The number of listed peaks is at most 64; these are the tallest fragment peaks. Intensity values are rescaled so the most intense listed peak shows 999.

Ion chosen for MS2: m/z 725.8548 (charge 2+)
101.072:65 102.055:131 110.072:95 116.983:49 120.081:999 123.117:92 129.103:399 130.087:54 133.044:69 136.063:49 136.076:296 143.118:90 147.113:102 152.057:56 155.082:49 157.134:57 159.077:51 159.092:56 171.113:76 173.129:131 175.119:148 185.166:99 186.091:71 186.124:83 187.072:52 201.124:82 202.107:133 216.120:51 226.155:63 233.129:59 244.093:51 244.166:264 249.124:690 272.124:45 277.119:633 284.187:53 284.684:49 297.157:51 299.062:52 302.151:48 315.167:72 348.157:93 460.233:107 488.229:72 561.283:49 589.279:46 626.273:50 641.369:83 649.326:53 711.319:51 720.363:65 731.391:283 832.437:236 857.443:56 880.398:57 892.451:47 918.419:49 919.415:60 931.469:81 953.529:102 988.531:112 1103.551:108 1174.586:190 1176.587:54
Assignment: FEADGVTPFGWPK, 0.99
Cleavages seen: 7 of 12 | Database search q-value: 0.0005 | Residues the ladder does not order: F1-E2, G5-V6, P8-W11
Annotation:
immonium E	102.06
immonium F	120.08
y1-H2O	129.10
y1-NH3	130.09
y1	147.11
internal AD-CO	159.08
immonium W	159.09
internal VT-CO	173.13
internal AD	187.07
internal VT	201.12
y2-H2O	226.16
internal ADG	244.09
y2	244.17
a2	249.12
internal DGV	272.12
b2	277.12
internal PFG	302.15
b3	348.16
internal PFGW	488.23
y6	731.39
y7	832.44
y9	988.53
y10	1103.55
y11	1174.59

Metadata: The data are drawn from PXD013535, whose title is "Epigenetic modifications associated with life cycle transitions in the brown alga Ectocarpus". Derived from Ectocarpus siliculosus. Sample details: strain: Ec32; material: histones from isolated nuclei; extract: acid-extracted histones, SDS-PAGE gel band, protease digest. Digestion enzyme: trypsin. Acquisition: HCD on Q Exactive HF-X.